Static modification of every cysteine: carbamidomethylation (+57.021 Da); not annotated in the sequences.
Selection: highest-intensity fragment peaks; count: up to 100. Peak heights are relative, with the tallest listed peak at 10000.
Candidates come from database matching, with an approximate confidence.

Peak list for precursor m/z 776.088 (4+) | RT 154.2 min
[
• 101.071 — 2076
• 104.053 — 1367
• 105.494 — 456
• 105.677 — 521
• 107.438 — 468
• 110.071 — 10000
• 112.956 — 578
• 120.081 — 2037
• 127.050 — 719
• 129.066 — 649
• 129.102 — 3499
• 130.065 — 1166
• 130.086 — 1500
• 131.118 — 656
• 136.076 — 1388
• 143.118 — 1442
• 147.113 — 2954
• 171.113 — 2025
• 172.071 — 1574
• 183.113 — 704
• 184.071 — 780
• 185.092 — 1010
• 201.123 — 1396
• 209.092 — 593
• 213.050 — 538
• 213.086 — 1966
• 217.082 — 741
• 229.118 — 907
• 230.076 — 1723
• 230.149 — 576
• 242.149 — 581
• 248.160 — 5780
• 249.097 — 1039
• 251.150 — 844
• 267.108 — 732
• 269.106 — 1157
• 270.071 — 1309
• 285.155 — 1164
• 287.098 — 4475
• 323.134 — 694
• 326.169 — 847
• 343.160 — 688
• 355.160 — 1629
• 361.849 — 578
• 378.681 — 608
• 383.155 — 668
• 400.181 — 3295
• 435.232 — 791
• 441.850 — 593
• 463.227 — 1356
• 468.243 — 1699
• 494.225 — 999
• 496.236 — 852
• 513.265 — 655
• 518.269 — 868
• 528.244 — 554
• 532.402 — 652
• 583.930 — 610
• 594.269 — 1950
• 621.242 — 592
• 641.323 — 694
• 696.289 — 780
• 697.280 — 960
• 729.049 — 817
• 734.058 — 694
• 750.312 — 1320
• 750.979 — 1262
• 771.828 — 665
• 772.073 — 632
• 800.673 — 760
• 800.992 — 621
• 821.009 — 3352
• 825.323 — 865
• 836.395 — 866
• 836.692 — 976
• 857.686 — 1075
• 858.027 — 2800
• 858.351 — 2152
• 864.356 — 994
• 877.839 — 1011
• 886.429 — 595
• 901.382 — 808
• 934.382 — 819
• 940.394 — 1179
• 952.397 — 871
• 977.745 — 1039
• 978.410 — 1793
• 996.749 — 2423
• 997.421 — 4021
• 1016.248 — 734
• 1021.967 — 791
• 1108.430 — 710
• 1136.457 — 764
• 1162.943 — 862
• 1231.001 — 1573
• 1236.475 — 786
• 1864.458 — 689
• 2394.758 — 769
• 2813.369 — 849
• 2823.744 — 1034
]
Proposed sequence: IGNDLQPDLHMIEMQEM[Oxidation]QHESDMDTK (low); or IGNDLQPDLHMIEM[Oxidation]QEMQHESDMDTK (very low)
The doubt is over which residue is modified.
Protein: BMA-CCT-6, isoform a (bma-cct-6, A0A0K0IYN9); Residues: 181-206; Protein's organism: Brugia malayi; Measured neutral mass: 3100.323 Da
Assigned peaks (top candidate): [(110.071, "H immonium"), (248.160, "y2"), (287.098, "int. GND"), (129.102, "y1-H2O"), (821.009, "y20(3+)"), (400.181, "b4"), (147.113, "y1"), (996.749, "y25(3+)"), (101.071, "Q immonium"), (171.113, "b2"), (594.269, "int. PDLHM"), (1231.001, "y20(2+)"), (130.086, "y1-NH3"), (143.118, "a2"), (104.053, "M immonium"), (463.227, "int. PDLH"), (750.312, "y18(3+)"), (285.155, "b3"), (977.745, "y24(3+)"), (877.839, "y14(2+)"), (494.225, "y4"), (825.323, "y7"), (496.236, "b5-NH3"), (326.169, "int. PDL"), (934.382, "y15(2+)"), (901.382, "y22(3+)"), (696.289, "y6"), (641.323, "b6"), (343.160, "int. NDL"), (383.155, "b4-NH3"), (771.828, "p-NH3(4+)"), (513.265, "b5"), (772.073, "p-NH3(4+)+i"), (230.149, "y2-H2O")]

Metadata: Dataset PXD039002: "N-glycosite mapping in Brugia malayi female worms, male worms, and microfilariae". The sample was obtained from Brugia malayi. Recorded for this sample: material: whole worms; time: adult male; treatment: PNGase F deglycosylation in 18O water; extract: total tryptic peptides (no enrichment). Proteins were cut into peptides with trypsin. The instrument used was Q Exactive.